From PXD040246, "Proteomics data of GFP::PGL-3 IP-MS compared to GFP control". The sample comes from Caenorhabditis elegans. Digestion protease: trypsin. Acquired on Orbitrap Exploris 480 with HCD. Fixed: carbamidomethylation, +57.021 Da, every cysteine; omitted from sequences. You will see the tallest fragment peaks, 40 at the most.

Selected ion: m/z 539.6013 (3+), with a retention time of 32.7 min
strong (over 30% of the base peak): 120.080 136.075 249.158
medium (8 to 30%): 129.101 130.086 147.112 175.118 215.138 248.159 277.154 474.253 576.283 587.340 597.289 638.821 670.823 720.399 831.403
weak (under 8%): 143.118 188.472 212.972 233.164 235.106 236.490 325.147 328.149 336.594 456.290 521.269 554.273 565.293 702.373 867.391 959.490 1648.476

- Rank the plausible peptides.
  YLFSM[Oxidation]KEDIPETK
Match confidence: 99%

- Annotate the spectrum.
  F immonium (120.08) | y1-H2O (129.10) | y1-NH3 (130.09) | Y immonium (136.08) | y1 (147.11) | int. FS (235.11) | y2 (248.16) | a2 (249.16) | b2 (277.15) | int. PET (328.15) | y4 (474.25) | y5 (587.34) | y10²⁺ (597.29) | y11-CH4SO²⁺ (638.82) | y11²⁺ (670.82) | y6 (702.37) | y7 (831.40) | y8 (959.49)